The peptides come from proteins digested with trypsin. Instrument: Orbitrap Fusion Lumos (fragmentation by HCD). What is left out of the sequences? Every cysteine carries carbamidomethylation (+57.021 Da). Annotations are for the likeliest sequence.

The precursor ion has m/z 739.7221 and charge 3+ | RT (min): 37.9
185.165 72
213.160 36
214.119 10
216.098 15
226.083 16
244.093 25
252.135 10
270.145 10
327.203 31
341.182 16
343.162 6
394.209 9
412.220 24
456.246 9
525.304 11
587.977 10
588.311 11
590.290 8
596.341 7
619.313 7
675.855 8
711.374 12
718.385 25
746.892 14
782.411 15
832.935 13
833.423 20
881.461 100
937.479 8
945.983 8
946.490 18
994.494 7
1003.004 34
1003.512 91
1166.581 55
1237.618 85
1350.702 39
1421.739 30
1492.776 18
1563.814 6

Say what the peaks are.
590.290 is y5, 718.385 is y6, 946.490 is y8, 1003.512 is y9, 1166.581 is y10, 1237.618 is y11, 619.313 is y11^2, 1350.702 is y12, 675.855 is y12^2, 1421.739 is y13, 711.374 is y13^2, 1492.776 is y14, 746.892 is y14^2, 1563.814 is y15, 782.411 is y15^2, 832.935 is y16^2, 881.461 is y17^2, 945.983 is y18^2, 1003.004 is y19^2, 213.160 is b2, 327.203 is b3, 456.246 is b4, 994.494 is y19-NH3^2, 185.165 is a2, 214.119 is int(VN), 216.098 is int(NE-CO), 226.083 is int(NE-H2O), 244.093 is int(NE), 252.135 is int(PTA-H2O), 270.145 is int(PTA), 341.182 is int(PTAA), 343.162 is int(VNE), 412.220 is int(PTAAA), 525.304 is int(PTAAAI)

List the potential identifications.
IVNEPTAAAIAYGLDKTQGER
Chance of being right: 99%

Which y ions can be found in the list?
y5, y6, y8, y9, y10, y11, y12, y13, y14, y15, y16, y17, y18 and y19.

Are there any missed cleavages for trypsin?
The peptide has 1, after K16.

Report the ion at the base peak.
The peak at m/z 881.461 is y17^2: the last 17 residues (PTAAAIAYGLDKTQGER), charge 2+.

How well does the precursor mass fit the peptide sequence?
From the calculated m/z, 739.7218, an error of +0.3 ppm follows.